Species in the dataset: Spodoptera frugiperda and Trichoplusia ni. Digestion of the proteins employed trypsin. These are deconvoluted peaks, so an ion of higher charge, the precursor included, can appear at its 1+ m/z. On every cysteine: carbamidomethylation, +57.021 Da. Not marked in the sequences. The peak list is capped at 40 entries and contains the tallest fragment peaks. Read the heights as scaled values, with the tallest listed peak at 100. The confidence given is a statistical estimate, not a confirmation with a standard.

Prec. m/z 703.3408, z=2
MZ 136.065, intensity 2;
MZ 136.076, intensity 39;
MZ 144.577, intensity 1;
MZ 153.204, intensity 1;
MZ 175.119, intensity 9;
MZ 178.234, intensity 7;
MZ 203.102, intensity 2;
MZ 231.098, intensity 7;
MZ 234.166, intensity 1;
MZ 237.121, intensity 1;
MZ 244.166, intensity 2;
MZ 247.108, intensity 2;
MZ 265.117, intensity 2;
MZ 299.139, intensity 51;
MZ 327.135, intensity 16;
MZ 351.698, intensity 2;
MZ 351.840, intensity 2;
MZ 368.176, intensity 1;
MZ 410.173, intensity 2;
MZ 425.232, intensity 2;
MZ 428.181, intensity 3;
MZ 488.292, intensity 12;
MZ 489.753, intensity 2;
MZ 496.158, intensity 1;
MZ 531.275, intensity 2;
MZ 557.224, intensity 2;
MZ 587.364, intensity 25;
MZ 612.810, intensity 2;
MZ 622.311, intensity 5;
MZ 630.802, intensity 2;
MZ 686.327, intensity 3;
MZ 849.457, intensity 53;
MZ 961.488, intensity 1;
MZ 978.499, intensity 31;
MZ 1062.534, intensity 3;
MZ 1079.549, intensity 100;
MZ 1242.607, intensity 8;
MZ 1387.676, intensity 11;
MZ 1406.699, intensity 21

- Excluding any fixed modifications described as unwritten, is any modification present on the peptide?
  None to report.

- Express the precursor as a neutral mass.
  1404.667 Da, the result of (m/z minus 1.00728) times 2.

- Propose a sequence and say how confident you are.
  YYTEFDVANKR
Estimated confidence: 0.99

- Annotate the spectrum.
  imm. Y (136.076); y(1) (175.119); int TE-CO (203.102); int TE (231.098); int YT-CO (237.121); int YT-H2O (247.108); int YT (265.117); a(2) (299.139); b(2) (327.135); y(6)²⁺ (351.698); b(3)-H2O (410.173); y(7)²⁺ (425.232); b(3) (428.181); y(4) (488.292); y(8)²⁺ (489.753); y(9)-H2O²⁺ (531.275); b(4) (557.224); y(5) (587.364); y(10)-H2O²⁺ (612.810); y(7) (849.457); y(8) (978.499); y(9) (1079.549); y(10) (1242.607)

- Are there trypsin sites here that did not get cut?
  Yes; the enzyme missed 1, after K10.

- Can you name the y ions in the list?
  y1, y4, y5, y6, y7, y8, y9 and y10.

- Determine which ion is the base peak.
  The peak at m/z 1079.549 is assigned to y(9), which represents the last 9 residues (TEFDVANKR), charge 1+.

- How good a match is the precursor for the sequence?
  That is an error of -0.2 ppm, since the calculated m/z is 703.3410.